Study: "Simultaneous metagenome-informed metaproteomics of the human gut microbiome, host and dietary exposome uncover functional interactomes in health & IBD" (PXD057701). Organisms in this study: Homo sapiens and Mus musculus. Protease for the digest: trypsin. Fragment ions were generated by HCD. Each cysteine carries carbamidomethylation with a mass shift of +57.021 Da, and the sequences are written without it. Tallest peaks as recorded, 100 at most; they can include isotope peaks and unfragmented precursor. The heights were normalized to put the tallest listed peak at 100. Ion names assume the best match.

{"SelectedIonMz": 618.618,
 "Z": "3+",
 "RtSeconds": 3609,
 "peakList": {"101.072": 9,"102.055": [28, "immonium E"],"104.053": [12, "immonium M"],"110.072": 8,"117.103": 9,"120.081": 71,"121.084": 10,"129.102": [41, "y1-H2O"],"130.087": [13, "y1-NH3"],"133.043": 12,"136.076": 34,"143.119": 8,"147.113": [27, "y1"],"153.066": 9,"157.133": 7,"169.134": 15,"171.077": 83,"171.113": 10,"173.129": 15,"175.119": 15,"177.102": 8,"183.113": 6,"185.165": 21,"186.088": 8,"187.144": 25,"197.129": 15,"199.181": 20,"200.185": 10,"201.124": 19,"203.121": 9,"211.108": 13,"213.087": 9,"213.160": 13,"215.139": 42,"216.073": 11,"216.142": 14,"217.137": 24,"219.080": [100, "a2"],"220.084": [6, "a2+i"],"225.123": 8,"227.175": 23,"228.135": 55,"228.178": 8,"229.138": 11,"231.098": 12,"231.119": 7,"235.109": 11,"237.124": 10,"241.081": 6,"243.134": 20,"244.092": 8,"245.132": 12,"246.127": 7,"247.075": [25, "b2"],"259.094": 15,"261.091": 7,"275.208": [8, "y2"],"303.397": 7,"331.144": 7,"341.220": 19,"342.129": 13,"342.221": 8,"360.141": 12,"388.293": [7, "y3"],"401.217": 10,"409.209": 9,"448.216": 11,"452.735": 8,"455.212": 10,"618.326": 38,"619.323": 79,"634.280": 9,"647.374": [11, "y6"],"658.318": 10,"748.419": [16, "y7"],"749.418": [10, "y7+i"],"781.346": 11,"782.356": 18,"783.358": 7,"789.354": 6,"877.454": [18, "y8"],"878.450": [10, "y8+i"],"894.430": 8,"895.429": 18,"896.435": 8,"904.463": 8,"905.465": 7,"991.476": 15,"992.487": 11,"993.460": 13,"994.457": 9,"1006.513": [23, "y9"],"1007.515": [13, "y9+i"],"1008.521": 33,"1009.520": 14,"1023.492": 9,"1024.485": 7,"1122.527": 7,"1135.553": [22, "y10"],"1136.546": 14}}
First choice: DMEETIEEETSGDLKK
Confidence: almost certain
PTMs: none; Intensity explained: 23%; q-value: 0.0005; Protein: Annexin A13 (Anxa13, Q99JG3); Organism: Mus musculus; Stretches of unproven order: D1-M2, E3-I6, S11-D13